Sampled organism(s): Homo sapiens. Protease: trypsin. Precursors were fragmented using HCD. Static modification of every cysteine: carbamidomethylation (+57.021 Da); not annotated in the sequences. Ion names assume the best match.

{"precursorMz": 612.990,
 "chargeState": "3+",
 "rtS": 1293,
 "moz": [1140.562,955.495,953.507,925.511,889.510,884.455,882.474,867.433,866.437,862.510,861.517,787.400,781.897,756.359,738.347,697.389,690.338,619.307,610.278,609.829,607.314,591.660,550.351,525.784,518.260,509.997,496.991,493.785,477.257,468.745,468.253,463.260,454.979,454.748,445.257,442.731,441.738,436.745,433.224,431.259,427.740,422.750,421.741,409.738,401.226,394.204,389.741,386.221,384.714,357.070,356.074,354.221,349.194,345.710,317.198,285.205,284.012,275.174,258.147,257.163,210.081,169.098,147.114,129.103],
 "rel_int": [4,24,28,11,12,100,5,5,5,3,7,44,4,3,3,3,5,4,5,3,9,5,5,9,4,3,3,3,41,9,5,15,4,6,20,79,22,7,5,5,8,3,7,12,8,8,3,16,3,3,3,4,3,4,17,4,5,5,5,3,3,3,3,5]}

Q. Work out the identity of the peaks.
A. 147.114 [y1+], 275.174 [y2+], 518.260 [y4+], 619.307 [y5+], 787.400 [y7+], 394.204 [y7++], 884.455 [y8+], 442.731 [y8++], 955.495 [y9+], 285.205 [b2+], 550.351 [b5+], 697.389 [b6+], 349.194 [b6++], 882.474 [b8+], 441.738 [b8++], 953.507 [b9+], 477.257 [b9++], 525.784 [b10++], 609.829 [b12++], 781.897 [b15++], 129.103 [y1-H2O+], 257.163 [y2-H2O+], 258.147 [y2-NH3+], 866.437 [y8-H2O+], 867.433 [y8-NH3+], 433.224 [b8-NH3++], 889.510 [b9-CH4SO+], 468.253 [b9-H2O++], 468.745 [b9-NH3++], 925.511 [a9+], 591.660 [precursor-CH4SO+++], 607.314 [precursor-NH3+++], 169.098 [PA internal]

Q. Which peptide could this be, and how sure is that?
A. RKPPAM[+15.9949]GQAPPATNEQK (almost certain)

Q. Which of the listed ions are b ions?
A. b2, b5, b6, b8, b9, b10, b12 and b15.

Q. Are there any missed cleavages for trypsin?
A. Number missed: 1, directly after R1.